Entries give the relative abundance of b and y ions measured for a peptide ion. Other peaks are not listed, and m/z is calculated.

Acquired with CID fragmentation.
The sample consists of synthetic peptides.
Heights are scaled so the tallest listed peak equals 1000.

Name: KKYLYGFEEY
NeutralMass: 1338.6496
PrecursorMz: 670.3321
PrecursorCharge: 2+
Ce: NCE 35
MZ         height     ion
================================
257.197    74         b2
311.124    71         y2
377.218    8          b6++
420.261    90         b3
440.166    47         y3
450.753    24         b7++
515.274    145        b8++
533.345    271        b4
579.795    1000       b9++
587.235    28         y4
606.285    11         y9++
644.256    94         y5
696.408    470        b5
753.429    93         b6
807.320    238        y6
900.498    267        b7
920.404    81         y7
1029.540   473        b8
1083.467   84         y8
1158.583   157        b9
1211.562   108        y9

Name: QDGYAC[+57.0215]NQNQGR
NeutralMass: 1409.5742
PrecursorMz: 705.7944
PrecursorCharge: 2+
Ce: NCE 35
MZ         height     ion
================================
232.140    175        y2
244.093    46         b2
301.114    46         b3
360.199    162        y3
438.691    62         y7++
464.178    119        b4
474.209    655        y8++
474.242    655        y4
535.215    192        b5
555.741    63         y9++
584.252    217        y10++
602.300    271        y5
641.765    71         y11++
695.245    38         b6
716.343    661        y6
809.288    31         b7
876.374    1000       y7
937.347    59         b8
947.411    854        y8
1051.390   37         b9
1110.474   77         y9
1167.496   197        y10
1179.448   50         b10
1236.470   16         b11
1282.523   9          y11

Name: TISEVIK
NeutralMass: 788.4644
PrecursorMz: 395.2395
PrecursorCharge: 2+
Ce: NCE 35
MZ         height     ion
================================
147.113    12         y1
215.139    285        b2
260.197    3          y2
302.171    4          b3
344.716    3          y6++
359.265    4          y3
431.214    1          b4
488.308    6          y4
530.282    8          b5
575.340    1000       y5
643.366    8          b6
688.424    8          y6

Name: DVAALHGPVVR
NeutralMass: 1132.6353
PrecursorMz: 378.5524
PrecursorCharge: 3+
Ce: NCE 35
MZ         height     ion
================================
137.597    1          y2++
187.132    1000       y3++
215.103    624        b2
235.658    7          y4++
264.169    11         y5++
274.187    5          y2
286.140    66         b3
357.177    48         b4
373.256    1          y3
381.201    2          b8++
460.277    948        y9++
470.261    17         b5
470.309    17         y4
480.269    2          b10++
527.330    41         y5
607.320    2          b6
664.341    7          b7
664.389    7          y6
761.394    1          b8
777.473    1          y7
848.510    1          y8
860.462    1          b9

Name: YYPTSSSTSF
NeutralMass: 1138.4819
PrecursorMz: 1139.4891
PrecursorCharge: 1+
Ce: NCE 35
MZ         height     ion
================================
327.134    2          b2
354.166    1          y3
424.187    11         b3
441.198    1          y4
525.234    66         b4
528.230    5          y5
612.266    57         b5
615.262    35         y6
699.298    41         b6
716.310    9          y7
786.330    33         b7
813.362    1000       y8
887.378    52         b8
974.410    74         b9
976.426    19         y9